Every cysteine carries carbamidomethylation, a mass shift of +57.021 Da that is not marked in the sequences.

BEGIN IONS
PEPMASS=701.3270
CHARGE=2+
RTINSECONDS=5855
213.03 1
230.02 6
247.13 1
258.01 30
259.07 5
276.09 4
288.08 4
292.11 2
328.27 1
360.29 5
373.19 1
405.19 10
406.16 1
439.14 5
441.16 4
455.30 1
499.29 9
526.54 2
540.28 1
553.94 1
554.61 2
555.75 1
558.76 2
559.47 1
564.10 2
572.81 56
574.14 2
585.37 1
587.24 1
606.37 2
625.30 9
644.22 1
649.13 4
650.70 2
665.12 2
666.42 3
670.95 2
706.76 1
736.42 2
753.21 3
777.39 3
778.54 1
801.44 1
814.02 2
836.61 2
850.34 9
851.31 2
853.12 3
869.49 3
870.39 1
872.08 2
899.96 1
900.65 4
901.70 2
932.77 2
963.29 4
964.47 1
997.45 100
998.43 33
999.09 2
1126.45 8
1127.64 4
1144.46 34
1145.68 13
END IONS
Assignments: y2+ +KE at 276.09, y3+ +Y at 439.14, y5+ +GE at 625.30, y6+ +Q at 753.21, y8+ +PF at 997.45, y8++ at 499.29, y9+ +F at 1144.46, y9++ at 572.81, b2+ +AW at 258.01, b3+ +F at 405.19, b5+ +PF at 649.13, b6+ +Q at 777.39, b8+ +GE at 963.29, a2+ at 230.02, b3+ isotope at 406.16, b6+ isotope at 778.54, b8+ isotope at 964.47, y8+ isotope at 998.43
Candidate: AWFPFQGEYKE - 99%
Chemical formula: C69H88N14O18 | Theoretical neutral mass: 1400.6401 Da | Precursor error: -0.5 ppm | Explained intensity: 72% | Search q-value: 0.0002 | Source protein: Serine--tRNA ligase, cytoplasmic (SPAC29A4.15, O14018) | Position in protein: 348-358 | Observed mass: 1400.639 Da

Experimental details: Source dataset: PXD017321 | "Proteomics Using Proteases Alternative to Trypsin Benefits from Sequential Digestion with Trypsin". Sample from Schizosaccharomyces pombe OY26. Sample details: strain: oy26; material: whole cell lysate; extract: in-gel digest with GluC. Digestion enzyme: Glu-C. Recorded with CID fragmentation (instrument: LTQ Orbitrap Elite). Fragment tolerance: 0.5 m/z.